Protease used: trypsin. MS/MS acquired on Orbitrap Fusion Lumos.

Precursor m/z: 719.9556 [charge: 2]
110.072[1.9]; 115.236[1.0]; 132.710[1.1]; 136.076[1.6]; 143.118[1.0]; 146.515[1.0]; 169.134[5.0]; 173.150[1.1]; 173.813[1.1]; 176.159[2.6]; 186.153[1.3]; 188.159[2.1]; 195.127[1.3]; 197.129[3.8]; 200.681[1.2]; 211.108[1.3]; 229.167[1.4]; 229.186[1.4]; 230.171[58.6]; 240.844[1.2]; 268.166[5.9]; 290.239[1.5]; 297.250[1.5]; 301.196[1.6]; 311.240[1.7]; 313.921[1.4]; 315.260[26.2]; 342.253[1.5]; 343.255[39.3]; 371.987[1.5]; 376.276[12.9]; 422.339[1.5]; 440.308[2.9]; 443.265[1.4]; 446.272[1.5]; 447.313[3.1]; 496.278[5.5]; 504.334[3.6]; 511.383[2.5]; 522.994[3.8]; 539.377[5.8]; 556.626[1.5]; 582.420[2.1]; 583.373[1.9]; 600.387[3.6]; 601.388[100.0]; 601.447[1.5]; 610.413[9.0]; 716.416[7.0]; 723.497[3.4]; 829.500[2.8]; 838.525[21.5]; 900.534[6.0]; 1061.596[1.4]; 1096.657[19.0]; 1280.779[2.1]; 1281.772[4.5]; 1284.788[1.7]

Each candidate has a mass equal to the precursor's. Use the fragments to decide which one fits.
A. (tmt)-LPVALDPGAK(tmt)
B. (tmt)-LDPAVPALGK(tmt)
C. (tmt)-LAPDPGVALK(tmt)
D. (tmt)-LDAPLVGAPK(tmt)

A = (tmt)-LPVALDPGAK(tmt). Tally of matched b and y ions: 14 for A, 3 for B, 3 for C and 5 for D.

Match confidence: 0.99
Explained peaks: internal PV-CO 169.13 | internal PV 197.13 | cleaved tag 230.17 | internal PVA 268.17 | a1 315.26 | b1 343.26 | y1 376.28 | b2 440.31 | y2 447.31 | internal PVALD 496.28 | y3 504.33 | a3 511.38 | b3 539.38 | a4 582.42 | y4-H2O 583.37 | y4 601.39 | b4 610.41 | y5 716.42 | b5 723.50 | y6 829.50 | b6 838.53 | y7 900.53 | y9 1096.66